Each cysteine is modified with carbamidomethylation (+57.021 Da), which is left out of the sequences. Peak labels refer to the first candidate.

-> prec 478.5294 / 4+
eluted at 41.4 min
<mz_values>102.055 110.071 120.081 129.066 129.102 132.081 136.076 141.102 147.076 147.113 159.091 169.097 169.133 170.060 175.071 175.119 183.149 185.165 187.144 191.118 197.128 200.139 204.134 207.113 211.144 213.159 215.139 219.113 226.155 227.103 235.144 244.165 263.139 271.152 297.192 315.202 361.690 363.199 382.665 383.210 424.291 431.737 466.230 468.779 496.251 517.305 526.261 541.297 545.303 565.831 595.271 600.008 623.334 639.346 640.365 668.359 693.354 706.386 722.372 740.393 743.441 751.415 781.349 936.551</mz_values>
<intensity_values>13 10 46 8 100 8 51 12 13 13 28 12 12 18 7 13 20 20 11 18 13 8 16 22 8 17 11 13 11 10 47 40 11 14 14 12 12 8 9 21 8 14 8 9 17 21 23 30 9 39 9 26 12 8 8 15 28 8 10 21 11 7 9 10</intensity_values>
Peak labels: 147.113 is y(1) +K | 244.165 is y(2) +P | 315.202 is y(3) +A | 541.297 is y(5) +PE | 271.152 is y(5)(2+) | 640.365 is y(6) +V | 936.551 is y(9) +PAK | 468.779 is y(9)(2+) | 517.305 is y(10)(2+) +P | 565.831 is y(11)(2+) +P | 751.415 is y(14)(2+) +IEE | 600.008 is y(17)(3+) +PAK | 211.144 is b(2) +IP | 129.102 is y(1)-H2O | 226.155 is y(2)-H2O | 297.192 is y(3)-H2O | 623.334 is y(6)-NH3 | 197.128 is b(4)-NH3(2+) | 183.149 is a(2) | 363.199 is internal PPPA | 668.359 is internal PAKIEE | 102.055 is imm E
Putative peptide: IPAKIEEPPPAKVPEAPK (0.99)
Modified residues: none
Chemical formula: C89H147N21O25
Calculated monoisotopic mass: 1910.0877 Da
Precursor error: +0.4 ppm
Share of listed intensity explained: 40%
Observed mass: 1910.088 Da
Order taken from the database: A3-K4, I5-E7, P10-K12, P14-E15

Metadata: The sample material stems from Homo sapiens. The sample was digested using trypsin. Peptide fragmentation: HCD.